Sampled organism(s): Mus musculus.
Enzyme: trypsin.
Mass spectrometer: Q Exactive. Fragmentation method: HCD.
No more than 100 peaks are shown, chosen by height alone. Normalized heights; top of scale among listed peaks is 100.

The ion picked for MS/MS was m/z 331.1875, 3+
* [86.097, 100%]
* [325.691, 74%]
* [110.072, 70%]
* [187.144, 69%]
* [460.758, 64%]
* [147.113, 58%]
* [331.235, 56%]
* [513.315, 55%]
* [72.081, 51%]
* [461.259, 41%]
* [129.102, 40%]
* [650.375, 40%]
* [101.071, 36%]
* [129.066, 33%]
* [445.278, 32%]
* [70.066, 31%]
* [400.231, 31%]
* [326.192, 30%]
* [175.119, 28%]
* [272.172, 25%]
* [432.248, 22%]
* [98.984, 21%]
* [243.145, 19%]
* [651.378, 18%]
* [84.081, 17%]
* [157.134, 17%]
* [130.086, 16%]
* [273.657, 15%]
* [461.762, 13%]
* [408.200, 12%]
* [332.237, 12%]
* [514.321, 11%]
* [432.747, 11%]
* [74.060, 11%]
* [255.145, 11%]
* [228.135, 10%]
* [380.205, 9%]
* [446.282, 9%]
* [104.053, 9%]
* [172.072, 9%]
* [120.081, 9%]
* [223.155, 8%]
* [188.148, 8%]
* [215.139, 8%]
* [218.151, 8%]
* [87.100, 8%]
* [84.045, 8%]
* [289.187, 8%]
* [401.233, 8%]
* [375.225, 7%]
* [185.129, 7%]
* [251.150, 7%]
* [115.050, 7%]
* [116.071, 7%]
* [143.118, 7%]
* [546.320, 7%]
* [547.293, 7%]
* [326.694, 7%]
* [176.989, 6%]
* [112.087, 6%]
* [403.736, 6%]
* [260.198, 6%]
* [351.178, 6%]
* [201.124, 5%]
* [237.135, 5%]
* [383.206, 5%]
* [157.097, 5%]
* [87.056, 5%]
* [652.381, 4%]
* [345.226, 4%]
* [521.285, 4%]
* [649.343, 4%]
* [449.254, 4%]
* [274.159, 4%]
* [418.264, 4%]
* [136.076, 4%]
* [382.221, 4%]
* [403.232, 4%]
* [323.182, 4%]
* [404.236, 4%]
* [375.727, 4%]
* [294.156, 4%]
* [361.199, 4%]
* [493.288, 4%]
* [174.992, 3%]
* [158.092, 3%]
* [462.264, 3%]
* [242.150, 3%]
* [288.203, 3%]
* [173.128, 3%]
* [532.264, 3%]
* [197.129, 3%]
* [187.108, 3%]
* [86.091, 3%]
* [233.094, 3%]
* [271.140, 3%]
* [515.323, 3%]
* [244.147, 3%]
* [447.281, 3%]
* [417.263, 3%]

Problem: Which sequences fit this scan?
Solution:
- AGGGVHIQPR, 0.99

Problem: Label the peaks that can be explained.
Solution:
ion	m/z
Imm-P	70.066
Imm-V	72.081
Imm-Q-NH3	84.045
Imm-L/I	86.097
int(GG-CO)	87.056
Imm-L/I 13C	87.100
a2+	101.071
Imm-H	110.072
Imm-R-NH3	112.087
int(GG)	115.050
b2+	129.066
int(GV-CO)	129.102
int(GV)	157.097
a3+	158.092
int(GGG)	172.072
y1+	175.119
int(HI-CO)	223.155
int(VH)	237.135
int(IQ)	242.150
int(HI)	251.150
y2-NH3+	255.145
int(GGGV)	271.140
y2+	272.172
int(GVH)	294.156
y5++	325.691
y5++ 13C	326.192
y5++ 13C2	326.694
int(GGVH)	351.178
y6++	375.225
y6++ 13C	375.727
y3-H2O+	382.221
y3-NH3+	383.206
y3+	400.231
y3+ 13C	401.233
y7++	403.736
y7++ 13C	404.236
y8++	432.248
y8++ 13C	432.747
y9++	460.758
y9++ 13C	461.259
y9++ 13C2	461.762
y9++ 13C3	462.264
y4+	513.315
y4+ 13C	514.321
y4+ 13C2	515.323
y5+	650.375
y5+ 13C	651.378
y5+ 13C2	652.381